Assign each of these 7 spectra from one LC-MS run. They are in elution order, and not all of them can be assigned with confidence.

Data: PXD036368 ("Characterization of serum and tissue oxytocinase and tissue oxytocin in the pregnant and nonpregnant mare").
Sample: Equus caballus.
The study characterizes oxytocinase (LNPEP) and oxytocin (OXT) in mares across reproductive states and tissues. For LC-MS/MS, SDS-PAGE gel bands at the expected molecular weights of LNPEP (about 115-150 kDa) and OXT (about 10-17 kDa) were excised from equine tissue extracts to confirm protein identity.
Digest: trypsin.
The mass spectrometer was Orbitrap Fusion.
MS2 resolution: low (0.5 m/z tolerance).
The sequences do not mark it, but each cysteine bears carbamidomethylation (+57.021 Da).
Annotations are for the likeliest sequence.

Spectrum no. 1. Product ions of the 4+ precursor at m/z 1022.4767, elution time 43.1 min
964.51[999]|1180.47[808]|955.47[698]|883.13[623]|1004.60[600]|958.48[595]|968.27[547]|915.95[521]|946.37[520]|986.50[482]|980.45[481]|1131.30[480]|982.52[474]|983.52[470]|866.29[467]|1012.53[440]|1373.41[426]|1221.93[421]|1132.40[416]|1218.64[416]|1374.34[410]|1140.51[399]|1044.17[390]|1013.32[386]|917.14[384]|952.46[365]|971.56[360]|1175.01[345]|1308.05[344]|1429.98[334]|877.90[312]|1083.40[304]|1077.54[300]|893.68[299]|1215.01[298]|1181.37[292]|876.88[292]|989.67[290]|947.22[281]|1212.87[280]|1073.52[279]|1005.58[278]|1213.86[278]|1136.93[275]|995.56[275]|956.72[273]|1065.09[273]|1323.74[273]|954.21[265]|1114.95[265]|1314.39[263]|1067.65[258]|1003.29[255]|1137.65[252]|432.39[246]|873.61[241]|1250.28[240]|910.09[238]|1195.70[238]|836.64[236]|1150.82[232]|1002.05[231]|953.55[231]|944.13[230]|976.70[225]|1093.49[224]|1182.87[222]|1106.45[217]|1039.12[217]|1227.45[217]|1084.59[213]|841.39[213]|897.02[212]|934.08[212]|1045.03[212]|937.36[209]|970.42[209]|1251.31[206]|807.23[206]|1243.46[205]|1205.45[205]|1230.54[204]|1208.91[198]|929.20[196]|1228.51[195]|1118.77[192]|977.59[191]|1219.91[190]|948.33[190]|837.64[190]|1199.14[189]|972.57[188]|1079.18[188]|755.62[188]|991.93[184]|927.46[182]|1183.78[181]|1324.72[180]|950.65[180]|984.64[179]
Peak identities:
  432.39 y4
  841.39 y7 +FM[Oxidation]D
  955.47 y8 +N
  1012.53 y9 +G
  1083.40 y10 +A
  1140.51 y11 +G
  1227.45 y12 +S
  964.51 y19(2+)
  1150.82 y22(2+) +QDE
  755.62 b13(2+)
  893.68 b15(2+) +YL
  1221.93 b21(2+)
  1250.28 b22(2+) +G
  883.13 b23(3+) +F
  1373.41 b24(2+) +V
  915.95 b24(3+)
  1429.98 b25(2+) +L
  1084.59 y10 isotope
  1228.51 y12 isotope
Top candidate: VTAYLCGHDHNLQYLQDENGIGFVLSGAGNFM[Oxidation]DPSTK isolated at M+2 (probable, 90%)
Molecular formula: C178H266N48O59S2 | Protein: Tartrate-resistant acid phosphatase type 5 (ACP5, F6WFF6) | Observed mass: 4085.878 Da (M+2 peak)

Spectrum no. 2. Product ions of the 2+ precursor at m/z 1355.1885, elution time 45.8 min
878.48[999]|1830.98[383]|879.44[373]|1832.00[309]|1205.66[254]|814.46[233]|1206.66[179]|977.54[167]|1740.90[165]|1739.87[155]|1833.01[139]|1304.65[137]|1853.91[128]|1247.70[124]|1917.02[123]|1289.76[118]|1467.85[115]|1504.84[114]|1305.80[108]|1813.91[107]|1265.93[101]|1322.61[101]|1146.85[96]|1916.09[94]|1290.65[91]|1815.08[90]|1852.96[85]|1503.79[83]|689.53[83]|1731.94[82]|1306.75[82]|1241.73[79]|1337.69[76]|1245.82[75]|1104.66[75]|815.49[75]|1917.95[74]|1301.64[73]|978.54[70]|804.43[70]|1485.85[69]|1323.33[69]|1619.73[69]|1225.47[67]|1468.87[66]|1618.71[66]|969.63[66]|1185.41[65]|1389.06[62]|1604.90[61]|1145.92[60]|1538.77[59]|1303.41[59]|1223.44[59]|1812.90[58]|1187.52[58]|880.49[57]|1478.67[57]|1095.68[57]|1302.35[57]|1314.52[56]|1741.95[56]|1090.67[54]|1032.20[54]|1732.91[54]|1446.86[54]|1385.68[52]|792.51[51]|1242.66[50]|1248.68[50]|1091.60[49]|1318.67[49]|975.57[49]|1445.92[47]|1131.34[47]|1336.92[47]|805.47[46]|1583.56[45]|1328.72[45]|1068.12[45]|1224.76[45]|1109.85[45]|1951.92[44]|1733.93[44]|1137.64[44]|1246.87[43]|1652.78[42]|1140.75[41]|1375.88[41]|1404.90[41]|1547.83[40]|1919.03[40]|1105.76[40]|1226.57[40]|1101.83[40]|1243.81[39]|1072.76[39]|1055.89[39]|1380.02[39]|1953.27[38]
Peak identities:
  878.48 y8
  977.54 y9 +V
  1205.66 y11 +DL
  1304.65 y12 +V
  1467.85 y13 +Y
  1538.77 y14 +A
  1652.78 y15 +N
  1739.87 y16 +S
  1852.96 y17 +I
  969.63 b9
  1241.73 b12 +SNA
  1503.79 b14 +YV
  1731.94 b16 +DL
  1830.98 b17 +V
  1485.85 b14-H2O
  1812.90 b17-H2O
  1813.91 b17-NH3
  879.44 y8 isotope
  978.54 y9 isotope
  1206.66 y11 isotope
  1242.66 b12 isotope
  1305.80 y12 isotope
  1468.87 y13 isotope
  1732.91 b16 isotope
  1740.90 y16 isotope
  1815.08 b17-NH3 isotope
  1832.00 b17 isotope
Top candidate: IQETGDIVISNAYVDLVPTSDM[Oxidation]LAK isolated at M+1 (likely, 80%); else IQETGDIVISNAYVDLVP[Oxidation]TSDMLAK isolated at M+1 (unlikely, 10%)
Observed mass: 2708.362 Da (M+1 peak)

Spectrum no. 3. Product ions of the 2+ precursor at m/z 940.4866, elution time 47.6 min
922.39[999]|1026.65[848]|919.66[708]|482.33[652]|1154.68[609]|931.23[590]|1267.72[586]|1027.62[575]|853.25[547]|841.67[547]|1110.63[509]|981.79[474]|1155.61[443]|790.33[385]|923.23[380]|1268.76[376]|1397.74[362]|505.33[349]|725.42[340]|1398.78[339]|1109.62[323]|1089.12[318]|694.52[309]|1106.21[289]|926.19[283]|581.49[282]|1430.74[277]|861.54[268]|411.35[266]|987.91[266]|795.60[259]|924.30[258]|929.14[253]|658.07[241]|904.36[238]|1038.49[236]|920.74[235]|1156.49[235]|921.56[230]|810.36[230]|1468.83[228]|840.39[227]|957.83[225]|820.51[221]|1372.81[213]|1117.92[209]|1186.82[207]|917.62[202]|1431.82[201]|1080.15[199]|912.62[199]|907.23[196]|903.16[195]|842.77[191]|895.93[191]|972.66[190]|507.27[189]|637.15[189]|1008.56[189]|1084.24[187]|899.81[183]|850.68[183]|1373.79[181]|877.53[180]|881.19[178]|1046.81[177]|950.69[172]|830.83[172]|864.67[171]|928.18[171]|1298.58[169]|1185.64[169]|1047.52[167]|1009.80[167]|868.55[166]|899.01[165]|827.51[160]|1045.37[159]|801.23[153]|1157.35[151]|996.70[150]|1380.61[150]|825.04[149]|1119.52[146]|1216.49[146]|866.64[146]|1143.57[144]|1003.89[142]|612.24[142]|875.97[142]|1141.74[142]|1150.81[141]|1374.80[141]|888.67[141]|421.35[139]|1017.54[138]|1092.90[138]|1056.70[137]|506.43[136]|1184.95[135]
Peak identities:
  411.35 y3 +YTK
  482.33 y4 +A
  581.49 y5 +V
  694.52 y6 +L
  841.67 y7 +F
  912.62 y8 +A
  1026.65 y9 +N
  1154.68 y10 +Q
  1267.72 y11 +L
  1430.74 y12 +Y
  612.24 b5
  725.42 b6 +L
  1038.49 b9 +QNA
  1185.64 b10 +F
  1397.74 b12 +LV
  1468.83 b13 +A
  421.35 a4
  931.23 precursor-H2O(2+)
  842.77 y7 isotope
  1027.62 y9 isotope
  1155.61 y10 isotope
  1268.76 y11 isotope
  1398.78 b12 isotope
  1431.82 y12 isotope
Top candidate: LGDYYLQNAFLVAYTK isolated at M+1 (confident, 99%)
Molecular formula: C90H131N19O25 | Protein: Alpha-fetoprotein (AFP, P49066) | Observed mass: 1878.959 Da (M+1 peak)

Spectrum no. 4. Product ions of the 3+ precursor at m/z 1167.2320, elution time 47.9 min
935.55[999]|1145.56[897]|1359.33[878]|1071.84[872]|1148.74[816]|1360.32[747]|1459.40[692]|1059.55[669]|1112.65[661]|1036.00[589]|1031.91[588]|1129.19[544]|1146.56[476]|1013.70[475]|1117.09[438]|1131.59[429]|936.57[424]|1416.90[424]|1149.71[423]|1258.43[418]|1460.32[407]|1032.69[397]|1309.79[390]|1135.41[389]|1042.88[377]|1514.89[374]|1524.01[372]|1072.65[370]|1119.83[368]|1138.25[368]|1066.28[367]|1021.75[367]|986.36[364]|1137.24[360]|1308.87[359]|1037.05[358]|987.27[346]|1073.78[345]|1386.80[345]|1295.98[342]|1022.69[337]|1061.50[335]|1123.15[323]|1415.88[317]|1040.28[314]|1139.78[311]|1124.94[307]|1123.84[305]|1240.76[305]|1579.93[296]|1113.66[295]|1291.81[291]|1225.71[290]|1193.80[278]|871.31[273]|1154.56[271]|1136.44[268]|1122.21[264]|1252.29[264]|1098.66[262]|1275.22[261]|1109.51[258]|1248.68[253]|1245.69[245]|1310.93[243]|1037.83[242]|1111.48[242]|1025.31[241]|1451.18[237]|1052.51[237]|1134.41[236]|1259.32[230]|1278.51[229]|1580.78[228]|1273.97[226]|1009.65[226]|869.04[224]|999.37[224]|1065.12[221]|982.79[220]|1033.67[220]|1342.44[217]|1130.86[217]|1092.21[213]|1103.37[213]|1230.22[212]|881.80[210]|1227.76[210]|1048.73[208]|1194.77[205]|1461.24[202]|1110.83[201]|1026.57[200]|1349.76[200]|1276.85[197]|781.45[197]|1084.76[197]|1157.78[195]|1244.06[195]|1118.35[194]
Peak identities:
  935.55 y8
  1135.41 y10 +SL
  869.04 y15(2+)
  1137.24 y19(2+)
  1193.80 y20(2+) +L
  1258.43 y21(2+) +E
  1308.87 y22(2+) +T
  1359.33 y23(2+) +T
  1415.88 y24(2+) +I
  1459.40 y25(2+) +S
  1579.93 y27(2+) +LQ
  781.45 b7
  1112.65 b10 +TTE
  881.80 b15(2+)
  1031.91 b17(2+) +NW
  1048.73 y9 or y18-NH3(2+)
  1225.71 b11 or b21(2+)
  936.57 y8 isotope
  1113.66 b10 isotope
  1136.44 y10 isotope
Top candidate: LPELQSITTELCYNVNWTAESLPSAEEM[Oxidation]KK isolated at M+2 (likely, 65%); else LPELQSITTELCYNVNWTAESLP[Oxidation]SAEEMKK isolated at M+2 (unlikely, 10%); else LPELQSITTELCYN[Deamidated]VNWTAESLPSAEEM[Oxidation]KK isolated at M+1 (unlikely, 10%); else something else (unlikely, 15%)
Protein: Phosphoribosylformylglycinamidine synthase (PFAS, F7DW21) | Observed mass: 3498.674 Da (M+2 peak)

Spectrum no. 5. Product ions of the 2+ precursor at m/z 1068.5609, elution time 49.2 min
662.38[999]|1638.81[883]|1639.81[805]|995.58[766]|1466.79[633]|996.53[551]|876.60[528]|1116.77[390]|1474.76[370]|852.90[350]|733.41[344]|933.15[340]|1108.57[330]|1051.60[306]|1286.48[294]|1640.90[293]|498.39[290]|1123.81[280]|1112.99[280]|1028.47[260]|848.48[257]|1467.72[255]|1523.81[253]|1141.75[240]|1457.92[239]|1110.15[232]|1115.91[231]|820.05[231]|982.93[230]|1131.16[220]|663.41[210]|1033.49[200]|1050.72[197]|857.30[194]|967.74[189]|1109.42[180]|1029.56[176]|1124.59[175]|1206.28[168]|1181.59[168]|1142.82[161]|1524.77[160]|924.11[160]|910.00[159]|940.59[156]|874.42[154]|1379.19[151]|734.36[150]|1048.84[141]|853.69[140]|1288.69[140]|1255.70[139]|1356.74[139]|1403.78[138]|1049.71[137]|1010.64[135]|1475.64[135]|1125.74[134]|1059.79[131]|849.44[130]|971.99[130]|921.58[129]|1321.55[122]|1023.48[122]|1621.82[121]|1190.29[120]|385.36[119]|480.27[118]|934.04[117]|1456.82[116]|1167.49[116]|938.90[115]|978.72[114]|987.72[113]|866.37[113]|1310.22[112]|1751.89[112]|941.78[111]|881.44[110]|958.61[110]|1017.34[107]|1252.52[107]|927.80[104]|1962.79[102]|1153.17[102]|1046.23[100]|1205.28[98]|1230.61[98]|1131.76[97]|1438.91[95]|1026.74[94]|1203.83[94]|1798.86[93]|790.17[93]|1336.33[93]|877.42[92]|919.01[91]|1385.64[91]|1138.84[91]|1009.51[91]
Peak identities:
  662.38 y5
  733.41 y6 +A
  848.48 y7 +D
  995.58 y8 +F
  1108.57 y9 +I
  1255.70 y10 +F
  1466.79 y12 +PN
  1523.81 y13 +G
  1638.81 y14 +N[Deamidated]
  820.05 y14(2+)
  1751.89 y15 +I
  876.60 y15(2+)
  933.15 y16(2+) +L
  385.36 b4
  498.39 b5 +I
  881.44 b9
  1028.47 b10 +F
  1141.75 b11 +I
  1288.69 b12 +F
  1403.78 b13 +D
  1474.76 b14 +A
  1798.86 b17 +PQV
  1621.82 y14-NH3
  480.27 b5-H2O
  1010.64 b10-H2O
  1456.82 b14-H2O
  1059.79 precursor-H2O(2+)
  663.41 y5 isotope
  734.36 y6 isotope
  849.44 y7 isotope
  996.53 y8 isotope
  1029.56 b10 isotope
  1109.42 y9 isotope
  1142.82 b11 isotope
  1467.72 y12 isotope
  1475.64 b14 isotope
  1524.77 y13 isotope
  1639.81 y14 isotope
Top candidate: ATVLIN[Deamidated]GPNFIFDAPQVYR (possible, 50%); else ATVLINGPN[Deamidated]FIFDAPQVYR (possible, 45%)
Protein: Bile acid-CoA:amino acid N-acyltransferase (BAAT, F7CVD9) | Observed mass: 2135.107 Da

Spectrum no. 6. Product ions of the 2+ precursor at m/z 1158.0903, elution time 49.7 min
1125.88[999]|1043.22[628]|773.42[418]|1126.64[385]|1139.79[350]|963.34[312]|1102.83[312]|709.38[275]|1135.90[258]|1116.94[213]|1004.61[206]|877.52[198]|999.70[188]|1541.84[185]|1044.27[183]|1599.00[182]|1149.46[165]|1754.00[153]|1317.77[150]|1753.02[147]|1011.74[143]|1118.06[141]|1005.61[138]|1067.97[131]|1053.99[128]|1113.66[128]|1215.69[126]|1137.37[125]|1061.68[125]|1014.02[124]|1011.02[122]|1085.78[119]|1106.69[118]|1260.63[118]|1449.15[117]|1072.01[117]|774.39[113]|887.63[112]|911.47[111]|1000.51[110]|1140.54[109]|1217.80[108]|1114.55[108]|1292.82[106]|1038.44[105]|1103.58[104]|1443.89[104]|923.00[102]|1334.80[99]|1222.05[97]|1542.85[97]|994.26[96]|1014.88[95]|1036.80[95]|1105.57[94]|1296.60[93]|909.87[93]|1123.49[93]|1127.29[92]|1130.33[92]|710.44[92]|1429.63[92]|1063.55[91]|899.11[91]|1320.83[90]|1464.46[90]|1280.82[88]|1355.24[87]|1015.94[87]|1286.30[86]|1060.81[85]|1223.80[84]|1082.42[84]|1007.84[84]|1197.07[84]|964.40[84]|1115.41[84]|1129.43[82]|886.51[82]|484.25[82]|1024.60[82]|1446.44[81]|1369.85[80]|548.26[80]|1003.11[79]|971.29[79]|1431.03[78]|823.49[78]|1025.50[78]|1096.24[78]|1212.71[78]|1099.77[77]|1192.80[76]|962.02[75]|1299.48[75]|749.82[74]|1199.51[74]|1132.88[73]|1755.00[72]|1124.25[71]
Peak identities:
  548.26 y4
  773.42 y6 +PK
  886.51 y7 +I
  1102.83 y9 +SE
  1215.69 y10 +L
  1443.89 y12 +EV
  1753.02 y15 +PLV
  1043.22 y18(2+) +GFQ
  1099.77 b10
  1212.71 b11 +L
  1299.48 b12 +S
  1541.84 b14 +EI
  774.39 y6 isotope
  1754.00 y15 isotope
Top candidate: NDGFQPLVEVLSEIPKPEM[Oxidation]R isolated at M+1 (likely, 80%); else NDGFQPLVEVLSEIPKP[Oxidation]EMR isolated at M+1 (unlikely, 15%)
Protein: Carbonic anhydrase 4 (CA4, A0A3Q2I8M1) | Observed mass: 2314.166 Da (M+1 peak)

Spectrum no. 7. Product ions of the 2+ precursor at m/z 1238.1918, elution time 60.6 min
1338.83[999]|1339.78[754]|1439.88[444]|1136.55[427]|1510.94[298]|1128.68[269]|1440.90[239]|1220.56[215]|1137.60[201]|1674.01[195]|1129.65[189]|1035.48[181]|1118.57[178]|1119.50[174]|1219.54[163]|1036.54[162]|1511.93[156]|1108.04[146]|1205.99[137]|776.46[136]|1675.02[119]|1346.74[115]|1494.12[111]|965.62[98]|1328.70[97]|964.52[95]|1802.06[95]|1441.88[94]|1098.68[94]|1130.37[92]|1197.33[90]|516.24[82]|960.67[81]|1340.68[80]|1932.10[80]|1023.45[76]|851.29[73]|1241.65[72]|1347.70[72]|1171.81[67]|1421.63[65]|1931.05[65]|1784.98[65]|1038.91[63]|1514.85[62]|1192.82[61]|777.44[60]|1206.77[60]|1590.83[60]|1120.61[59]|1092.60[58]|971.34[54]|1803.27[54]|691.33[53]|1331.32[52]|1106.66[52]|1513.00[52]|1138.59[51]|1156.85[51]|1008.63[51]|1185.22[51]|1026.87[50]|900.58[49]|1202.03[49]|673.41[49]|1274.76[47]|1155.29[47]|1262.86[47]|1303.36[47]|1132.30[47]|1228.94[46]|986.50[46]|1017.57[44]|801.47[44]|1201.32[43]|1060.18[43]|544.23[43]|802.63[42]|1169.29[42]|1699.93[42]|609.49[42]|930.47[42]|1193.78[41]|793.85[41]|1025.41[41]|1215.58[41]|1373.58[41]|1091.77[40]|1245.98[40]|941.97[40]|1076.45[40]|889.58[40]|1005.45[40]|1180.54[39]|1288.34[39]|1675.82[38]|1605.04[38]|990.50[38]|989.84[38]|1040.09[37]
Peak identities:
  516.24 y5
  776.46 y7 +FL
  889.58 y8 +I
  960.67 y9 +A
  1128.68 y11 +PA
  1338.83 y13 +PL
  1439.88 y14 +T
  1510.94 y15 +A
  1674.01 y16 +Y
  1802.06 y17 +Q
  544.23 b5
  673.41 b6 +E
  801.47 b7 +Q
  964.52 b8 +Y
  1035.48 b9 +A
  1136.55 b10 +T
  1346.74 b12 +PL
  1514.85 b14 +PA
  1784.98 y17-NH3
  1098.68 y21-H2O(2+)
  1017.57 b9-H2O
  1118.57 b10-H2O
  1215.58 b11-H2O
  1328.70 b12-H2O
  777.44 y7 isotope
  1129.65 y11 isotope
  1137.60 b10 isotope
  1339.78 y13 isotope
  1347.70 b12 isotope
  1440.90 y14 isotope
  1511.93 y15 isotope
  1675.02 y16 isotope
Top candidate: LM[Oxidation]GLIEQYATPLPAAIFLGLAQK isolated at M+1 (confident, 99%)
Molecular formula: C116H188N26O31S | Observed mass: 2474.369 Da (M+1 peak)